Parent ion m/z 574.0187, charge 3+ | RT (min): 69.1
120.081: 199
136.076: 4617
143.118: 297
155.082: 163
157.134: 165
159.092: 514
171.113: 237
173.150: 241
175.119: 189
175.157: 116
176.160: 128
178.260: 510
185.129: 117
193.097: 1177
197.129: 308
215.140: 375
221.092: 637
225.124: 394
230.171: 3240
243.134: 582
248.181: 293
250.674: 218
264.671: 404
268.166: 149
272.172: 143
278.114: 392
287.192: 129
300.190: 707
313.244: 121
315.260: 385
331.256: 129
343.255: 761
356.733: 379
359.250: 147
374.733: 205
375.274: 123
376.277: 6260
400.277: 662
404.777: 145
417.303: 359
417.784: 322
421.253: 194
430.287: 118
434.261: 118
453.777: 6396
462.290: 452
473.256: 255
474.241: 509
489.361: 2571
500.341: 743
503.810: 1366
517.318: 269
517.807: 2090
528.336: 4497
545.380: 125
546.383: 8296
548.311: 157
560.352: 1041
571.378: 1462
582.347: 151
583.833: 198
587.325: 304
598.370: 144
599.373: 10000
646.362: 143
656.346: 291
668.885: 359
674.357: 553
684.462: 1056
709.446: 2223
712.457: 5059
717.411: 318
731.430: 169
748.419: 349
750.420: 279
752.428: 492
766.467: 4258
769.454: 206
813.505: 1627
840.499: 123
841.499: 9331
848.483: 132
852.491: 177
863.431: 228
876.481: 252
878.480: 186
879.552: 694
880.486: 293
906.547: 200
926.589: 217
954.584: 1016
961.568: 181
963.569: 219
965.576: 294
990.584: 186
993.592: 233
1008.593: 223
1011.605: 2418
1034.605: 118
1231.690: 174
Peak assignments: 136.076: immonium Y, 143.118: int LG-CO, 157.134: int AL-CO, 171.113: int LG, 185.129: int AL, 193.097: int GY-CO, 215.140: int LE-CO, 221.092: int GY, 225.124: int LE-H2O, 230.171: whole tag, 243.134: int LE, 278.114: int GYG, 315.260: a1, 343.255: b1, 359.250: y1-NH3, 376.277: y1, 400.277: b2, 489.361: y2, 500.341: a3, 528.336: b3, 546.383: y3, 571.378: a4, 582.347: b4-NH3, 599.373: b4, 684.462: a5, 709.446: y4, 712.457: b5, 766.467: y5, 813.505: a6, 841.499: b6, 879.552: y6, 926.589: a7, 954.584: b7, 990.584: y7-H2O, 993.592: b8-H2O, 1008.593: y7, 1011.605: b8, 1231.690: b10
Interpretation: [TMT6plex]-LGQALELGYGLK[TMT6plex] (very high, 99%)
Modified residues: a TMT 6/10/11-plex tag on the N-terminus and a TMT 6/10/11-plex tag on K12
Mass error: +0.4 ppm
From protein: Aldehyde dehydrogenase family 16 member A1 (Aldh16a1, G3I000)
Location: 435-446
Protein's organism: Cricetulus griseus
Precursor neutral mass: 1719.034 Da
Residues whose order the peaks leave open: none

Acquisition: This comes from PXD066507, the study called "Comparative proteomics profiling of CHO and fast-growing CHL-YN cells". The sample is from Cricetulus griseus. Sample conditions: tmt channels: CHO-K1-IgG cells, CHL-YN-IgG cells, lung tissue (triplicates); fraction: 24. The protease used was trypsin. Instrument: Orbitrap Fusion Lumos; fragmentation: HCD.